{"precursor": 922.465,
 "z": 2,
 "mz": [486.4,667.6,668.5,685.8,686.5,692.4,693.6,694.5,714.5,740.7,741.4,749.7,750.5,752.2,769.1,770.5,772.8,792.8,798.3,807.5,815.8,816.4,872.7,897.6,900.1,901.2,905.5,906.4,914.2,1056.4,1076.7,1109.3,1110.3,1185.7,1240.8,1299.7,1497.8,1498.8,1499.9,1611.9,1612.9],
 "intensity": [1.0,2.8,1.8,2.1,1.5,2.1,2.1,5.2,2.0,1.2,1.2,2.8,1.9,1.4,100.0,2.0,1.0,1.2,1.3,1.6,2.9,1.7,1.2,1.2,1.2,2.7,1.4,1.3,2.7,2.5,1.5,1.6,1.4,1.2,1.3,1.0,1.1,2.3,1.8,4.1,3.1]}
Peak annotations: 815.8: y13²⁺, 1611.9: y13-H2O
Hits:
1. TLQDFYRPYNQALSK: 0.90
PTMs: none; Molecular formula: C84H126N22O25; Calculated mass: 1842.9264 Da; Matched intensity: 4%; Bonds covered: 1 of 14; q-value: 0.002; Organism: Chlamydomonas reinhardtii

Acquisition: Species of origin: Chlamydomonas reinhardtii. Recorded for this sample: run type: fraction series; strain: UTEX 2337 (cell wall-less); material: whole cells; extract: nuclear extract (CelLytic PN kit); method: size exclusion fractionation (BioSep-SEC-s4000), Orbitrap Fusion; fraction: 34. Cleavage enzyme: trypsin. Fragments were measured at unit resolution, so match them within 0.5 m/z.